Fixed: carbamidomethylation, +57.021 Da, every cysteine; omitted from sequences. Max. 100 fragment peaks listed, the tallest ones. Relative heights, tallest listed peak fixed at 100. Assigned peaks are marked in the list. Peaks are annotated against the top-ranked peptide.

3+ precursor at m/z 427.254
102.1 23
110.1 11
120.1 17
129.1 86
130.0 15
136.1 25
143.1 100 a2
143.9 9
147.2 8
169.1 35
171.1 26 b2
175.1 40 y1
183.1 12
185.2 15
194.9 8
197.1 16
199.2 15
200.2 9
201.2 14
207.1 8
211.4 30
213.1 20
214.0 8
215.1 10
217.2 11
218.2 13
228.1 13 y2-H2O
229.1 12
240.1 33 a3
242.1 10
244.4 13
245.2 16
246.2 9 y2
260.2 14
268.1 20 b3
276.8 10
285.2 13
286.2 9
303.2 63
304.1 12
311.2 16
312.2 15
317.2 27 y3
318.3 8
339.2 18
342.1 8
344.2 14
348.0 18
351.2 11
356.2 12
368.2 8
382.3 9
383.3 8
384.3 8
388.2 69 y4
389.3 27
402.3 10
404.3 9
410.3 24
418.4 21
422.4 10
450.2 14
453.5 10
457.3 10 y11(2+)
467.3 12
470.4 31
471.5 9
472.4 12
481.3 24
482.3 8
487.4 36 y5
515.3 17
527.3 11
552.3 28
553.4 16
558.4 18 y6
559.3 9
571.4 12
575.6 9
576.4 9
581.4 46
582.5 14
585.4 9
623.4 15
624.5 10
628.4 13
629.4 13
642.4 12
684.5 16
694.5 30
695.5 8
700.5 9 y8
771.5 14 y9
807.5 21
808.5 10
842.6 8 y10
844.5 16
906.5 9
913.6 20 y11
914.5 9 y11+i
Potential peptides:
1) AVPVAAAAAAVAAAR - 99%
Modifications: none
Calculated monoisotopic mass: 1278.7408 Da
Matched intensity: 26%
Cleavages seen: 12 of 14
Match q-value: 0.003
From protein: non-specific serine/threonine protein kinase (TGME49_289050, S8EWT9)
Residues: 2114-2128

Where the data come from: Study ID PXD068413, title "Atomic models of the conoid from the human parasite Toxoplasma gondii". Taxonomy: Toxoplasma gondii. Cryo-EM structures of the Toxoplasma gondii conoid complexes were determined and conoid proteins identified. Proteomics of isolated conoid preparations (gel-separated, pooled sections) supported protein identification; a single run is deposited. Protein cleavage by trypsin. MS used: Orbitrap Eclipse. Fragments were measured at unit resolution, so match them within 0.5 m/z.